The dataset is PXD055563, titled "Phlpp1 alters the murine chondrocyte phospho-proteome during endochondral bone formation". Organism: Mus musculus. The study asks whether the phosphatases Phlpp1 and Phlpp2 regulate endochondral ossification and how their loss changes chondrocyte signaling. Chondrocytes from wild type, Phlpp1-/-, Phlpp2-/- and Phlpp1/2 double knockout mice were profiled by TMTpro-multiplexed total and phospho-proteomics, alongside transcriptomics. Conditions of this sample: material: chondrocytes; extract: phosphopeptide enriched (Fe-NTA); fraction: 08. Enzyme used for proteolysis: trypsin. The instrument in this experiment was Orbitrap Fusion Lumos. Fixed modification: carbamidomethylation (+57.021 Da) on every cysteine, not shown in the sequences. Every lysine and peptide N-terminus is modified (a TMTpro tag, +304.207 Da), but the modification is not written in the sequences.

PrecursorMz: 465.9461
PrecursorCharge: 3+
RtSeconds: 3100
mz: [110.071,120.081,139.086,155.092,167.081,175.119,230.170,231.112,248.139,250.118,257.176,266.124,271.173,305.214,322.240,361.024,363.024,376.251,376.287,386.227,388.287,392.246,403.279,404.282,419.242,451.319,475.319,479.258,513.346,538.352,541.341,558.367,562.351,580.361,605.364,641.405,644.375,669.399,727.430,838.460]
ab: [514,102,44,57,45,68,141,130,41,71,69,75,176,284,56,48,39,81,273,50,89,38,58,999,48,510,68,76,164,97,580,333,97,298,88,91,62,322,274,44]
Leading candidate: VHSYPGK
Estimated probability: 60%
Precursor neutral mass: 1394.816 Da
Peaks accounted for:
  110.071 imm(H)
  271.173 b2++
  305.214 intact tag
  376.287 a1
  404.282 b1
  419.242 y5-H2O++
  451.319 y1
  513.346 a2
  541.341 b2
  838.460 y5-NH3